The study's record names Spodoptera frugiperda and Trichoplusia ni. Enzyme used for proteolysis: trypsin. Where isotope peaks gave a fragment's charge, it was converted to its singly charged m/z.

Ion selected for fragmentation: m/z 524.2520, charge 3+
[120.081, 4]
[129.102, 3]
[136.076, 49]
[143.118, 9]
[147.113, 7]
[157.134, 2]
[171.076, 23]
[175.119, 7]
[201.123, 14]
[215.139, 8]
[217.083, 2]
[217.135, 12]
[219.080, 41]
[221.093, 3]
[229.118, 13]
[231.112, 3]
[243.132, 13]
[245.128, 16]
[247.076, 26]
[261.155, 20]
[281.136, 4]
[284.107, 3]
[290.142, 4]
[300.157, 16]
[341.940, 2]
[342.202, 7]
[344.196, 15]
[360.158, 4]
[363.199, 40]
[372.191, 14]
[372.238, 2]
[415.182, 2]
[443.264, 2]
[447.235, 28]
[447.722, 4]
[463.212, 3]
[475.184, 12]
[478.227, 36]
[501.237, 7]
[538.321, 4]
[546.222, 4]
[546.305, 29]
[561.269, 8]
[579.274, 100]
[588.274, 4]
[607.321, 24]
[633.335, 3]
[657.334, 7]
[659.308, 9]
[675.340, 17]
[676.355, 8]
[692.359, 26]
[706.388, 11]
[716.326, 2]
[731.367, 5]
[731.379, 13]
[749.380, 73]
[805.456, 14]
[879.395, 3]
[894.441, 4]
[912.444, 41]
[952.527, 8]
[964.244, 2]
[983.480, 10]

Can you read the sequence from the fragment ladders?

A precursor at m/z 524.2520 with charge 3+ means a neutral mass of 1569.734 Da.

Series: y; read from: C-terminus; start: water plus a proton (19.018):
y1 175.119: +156.101 = R
y3 363.199: +188.080 = a gap that may be G + M, or S + T (this step gives no order)
y4 478.227: +115.028 = D
y5 579.274: +101.047 = T
y6 692.359: +113.085 = L/I
y7 749.380: +57.021 = G
y8 912.444: +163.064 = Y
y9 983.480: +71.036 = A
Gap from the last y ion to MH+: 587.26 = a gap (residues unknown)

The b-ion series, read from the N-terminus, with a start of 1.007 (one proton):
b2 247.076: +246.069 = a gap that may be D + M (this step gives no order)
b3 360.158: +113.082 = L/I
b4 475.184: +115.026 = D
b5 588.274: +113.090 = L/I
b6 659.308: +71.034 = A
b8 879.395: +220.087 = a gap that may be G + Y (this step gives no order)

Combined: {246.069}LDLAYGLTD{188.080}R. These steps give only the mass of each gap. I and L are not distinguished.

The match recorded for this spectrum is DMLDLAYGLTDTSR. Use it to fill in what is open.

246.069 Da is DM, whose residues add up to 246.067.
188.080 Da is TS, whose residues add up to 188.080.
Total: 1569.734 Da calculated, 1569.734 Da from the precursor.

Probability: 0.99
Fragment ions:
m/z 579.27: y5
m/z 749.38: y7
m/z 136.08: immonium Y
m/z 912.44: y8
m/z 219.08: a2
m/z 363.20: y3
m/z 478.23: y4
m/z 247.08: b2
m/z 692.36: y6
m/z 300.16: int DLA
m/z 201.12: int LD-CO
m/z 229.12: int LD
m/z 475.18: b4
m/z 983.48: y9
m/z 659.31: b6
m/z 561.27: y5-H2O
m/z 215.14: int LT
m/z 175.12: y1
m/z 342.20: int LDL
m/z 731.37: y7-H2O
m/z 588.27: b5
m/z 281.14: y5-H2O++
m/z 290.14: y5++
m/z 447.72: y8-H2O++
m/z 360.16: b3
m/z 894.44: y8-H2O
m/z 221.09: int YG
m/z 879.40: b8
m/z 217.08: int TD